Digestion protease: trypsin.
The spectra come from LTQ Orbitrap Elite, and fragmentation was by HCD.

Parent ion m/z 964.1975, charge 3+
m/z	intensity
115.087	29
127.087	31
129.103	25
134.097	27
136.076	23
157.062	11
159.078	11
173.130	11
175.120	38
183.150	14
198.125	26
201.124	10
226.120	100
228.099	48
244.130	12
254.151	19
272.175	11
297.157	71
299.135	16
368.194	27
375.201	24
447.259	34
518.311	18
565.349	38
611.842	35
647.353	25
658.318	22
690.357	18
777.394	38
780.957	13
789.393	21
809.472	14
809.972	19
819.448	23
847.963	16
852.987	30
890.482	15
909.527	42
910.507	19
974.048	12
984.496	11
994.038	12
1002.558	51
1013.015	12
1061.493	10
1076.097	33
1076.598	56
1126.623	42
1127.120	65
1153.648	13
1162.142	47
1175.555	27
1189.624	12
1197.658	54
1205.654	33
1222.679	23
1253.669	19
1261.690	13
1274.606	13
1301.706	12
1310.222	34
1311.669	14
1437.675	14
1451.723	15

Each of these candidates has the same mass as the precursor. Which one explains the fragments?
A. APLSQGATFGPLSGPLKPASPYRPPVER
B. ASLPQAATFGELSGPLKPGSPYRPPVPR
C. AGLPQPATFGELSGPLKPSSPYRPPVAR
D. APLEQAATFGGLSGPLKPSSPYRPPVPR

B: ASLPQAATFGELSGPLKPGSPYRPPVPR. Match counts for b and y ions: 3 for A, 18 for B, 1 for C and 4 for D.

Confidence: 99%
Assigned peaks:
imm. Y 136.076
b2 159.078
y1 175.120
int. AAT-H2O 226.120
int. AAT 244.130
b3-H2O 254.151
y2 272.175
int. PQA 297.157
int. PQAA 368.194
y5 565.349
y11 2+ 611.842
y14 2+ 780.957
y15 2+ 809.472
y15 2+ isotope 809.972
y16 2+ 852.987
y17 2+ 909.527
y18 2+ 974.048
y19-NH3 2+ 994.038
y19 2+ 1002.558
y20 2+ 1076.097
y20 2+ isotope 1076.598
y21 2+ 1126.623
y21 2+ isotope 1127.120
y22 2+ 1162.142
y23 2+ 1197.658
y11-NH3 1205.654
y11 1222.679
y24 2+ 1261.690
b26-NH3 2+ 1301.706
b26 2+ 1310.222